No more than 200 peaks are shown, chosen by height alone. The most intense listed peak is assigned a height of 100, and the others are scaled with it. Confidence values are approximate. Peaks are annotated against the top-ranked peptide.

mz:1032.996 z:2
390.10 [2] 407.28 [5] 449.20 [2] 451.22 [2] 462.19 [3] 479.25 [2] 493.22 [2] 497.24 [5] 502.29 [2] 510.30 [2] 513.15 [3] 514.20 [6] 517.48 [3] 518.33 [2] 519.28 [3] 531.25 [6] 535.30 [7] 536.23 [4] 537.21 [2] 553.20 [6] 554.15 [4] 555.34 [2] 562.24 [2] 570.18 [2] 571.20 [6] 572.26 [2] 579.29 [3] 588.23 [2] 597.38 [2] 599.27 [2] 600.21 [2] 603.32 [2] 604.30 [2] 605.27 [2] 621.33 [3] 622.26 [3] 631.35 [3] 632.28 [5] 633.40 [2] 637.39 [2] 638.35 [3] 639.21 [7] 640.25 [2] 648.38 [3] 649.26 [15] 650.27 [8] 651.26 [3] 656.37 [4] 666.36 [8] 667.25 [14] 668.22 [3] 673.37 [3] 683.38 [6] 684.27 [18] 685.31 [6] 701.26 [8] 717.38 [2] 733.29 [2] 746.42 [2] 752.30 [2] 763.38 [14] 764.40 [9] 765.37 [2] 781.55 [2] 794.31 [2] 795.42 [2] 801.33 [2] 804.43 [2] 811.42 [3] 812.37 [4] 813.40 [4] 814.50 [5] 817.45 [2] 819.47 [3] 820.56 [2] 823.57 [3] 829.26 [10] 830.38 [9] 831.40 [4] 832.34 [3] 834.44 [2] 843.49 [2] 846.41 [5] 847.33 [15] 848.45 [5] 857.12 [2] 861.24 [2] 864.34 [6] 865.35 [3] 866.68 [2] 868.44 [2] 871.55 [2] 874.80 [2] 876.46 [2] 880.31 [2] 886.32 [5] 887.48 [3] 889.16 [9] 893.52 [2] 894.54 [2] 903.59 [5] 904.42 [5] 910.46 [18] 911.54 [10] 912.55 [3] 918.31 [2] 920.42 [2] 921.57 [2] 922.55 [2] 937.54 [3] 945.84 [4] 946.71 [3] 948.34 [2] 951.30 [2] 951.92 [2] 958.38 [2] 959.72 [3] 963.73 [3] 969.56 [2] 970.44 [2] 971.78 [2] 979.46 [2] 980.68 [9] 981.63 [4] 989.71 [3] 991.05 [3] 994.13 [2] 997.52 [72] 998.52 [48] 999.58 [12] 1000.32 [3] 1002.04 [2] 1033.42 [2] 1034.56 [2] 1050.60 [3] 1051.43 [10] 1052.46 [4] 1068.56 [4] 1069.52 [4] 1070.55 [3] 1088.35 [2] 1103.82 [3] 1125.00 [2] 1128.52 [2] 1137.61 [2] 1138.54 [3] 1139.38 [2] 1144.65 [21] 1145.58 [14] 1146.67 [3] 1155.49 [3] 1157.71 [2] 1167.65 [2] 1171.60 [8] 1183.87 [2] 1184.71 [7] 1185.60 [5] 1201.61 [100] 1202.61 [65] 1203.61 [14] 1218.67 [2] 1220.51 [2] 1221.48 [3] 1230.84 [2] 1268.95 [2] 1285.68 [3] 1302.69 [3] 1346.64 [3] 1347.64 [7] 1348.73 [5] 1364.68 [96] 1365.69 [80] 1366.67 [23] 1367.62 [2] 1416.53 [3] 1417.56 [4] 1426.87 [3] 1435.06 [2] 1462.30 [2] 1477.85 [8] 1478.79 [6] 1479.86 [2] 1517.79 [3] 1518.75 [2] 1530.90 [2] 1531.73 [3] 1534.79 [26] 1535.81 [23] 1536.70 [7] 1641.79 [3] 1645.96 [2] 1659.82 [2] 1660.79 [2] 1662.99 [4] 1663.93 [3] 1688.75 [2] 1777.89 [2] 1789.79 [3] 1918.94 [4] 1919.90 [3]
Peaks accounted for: 407.28 is y3; 535.30 is y4; 649.26 is y5; 763.38 is y6; 910.46 is y7; 997.52 is y8; 1144.65 is y9; 1201.61 is y10; 1364.68 is y11; 1477.85 is y12; 1534.79 is y13; 889.16 is y15^2+; 531.25 is b5; 701.26 is b7; 864.34 is b8; 1068.56 is b10; 1155.49 is b11; 1302.69 is b12; 1416.53 is b13; 1918.94 is b17; 631.35 is y5-18; 746.42 is y6-17; 1346.64 is y11-18; 1347.64 is y11-17; 1517.79 is y13-17; 980.68 is y17-18^2+; 513.15 is b5-18; 514.20 is b5-17; 570.18 is b6-18; 571.20 is b6-17; 684.27 is b7-17; 846.41 is b8-18; 847.33 is b8-17; 1051.43 is b10-17; 1138.54 is b11-17; 1641.79 is b15-17; 673.37 is a7; 572.26 is b6-17 iso1; 650.27 is y5 iso1; 685.31 is b7-17 iso1; 848.45 is b8-17 iso1; 865.35 is b8 iso1; 911.54 is y7 iso1; 998.52 is y8 iso1; 1052.46 is b10-17 iso1; 1069.52 is b10 iso1; 1139.38 is b11-17 iso1; 1145.58 is y9 iso1; 1202.61 is y10 iso1; 1348.73 is y11-17 iso1; 1365.69 is y11 iso1; 1478.79 is y12 iso1; 1518.75 is y13-17 iso1; 1535.81 is y13 iso1; 1919.90 is b17 iso1
Candidate: SSNNQGIYGFSFNNQFLK
Confidence: confident
Close rivals: none
Modified residues: none; Formula: C93H133N25O29; Bond coverage: 13 of 17; Source protein: P146 adhesin like-protein, p97 paralog (p146, Q5ZZM3); Residues: 863-880; Order not fixed by the main ion series: S1-N3, N4-Q5, F16-L17

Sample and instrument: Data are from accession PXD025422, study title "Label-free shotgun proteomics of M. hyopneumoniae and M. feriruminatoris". Organisms in this study: Mesomycoplasma hyopneumoniae 232 and Mycoplasma feriruminatoris. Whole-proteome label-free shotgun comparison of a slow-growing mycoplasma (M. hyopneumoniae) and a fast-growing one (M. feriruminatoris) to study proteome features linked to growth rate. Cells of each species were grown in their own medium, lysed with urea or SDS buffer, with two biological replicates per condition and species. Sample details: strain: 232; material: cells; medium: Hayflick medium without glucose with 0.5% sodium pyruvate; time: 48 h growth. Enzyme used for proteolysis: trypsin. MS2 spectra: CID, acquired on LTQ Orbitrap Velos. MS2 resolution: low (0.5 m/z tolerance).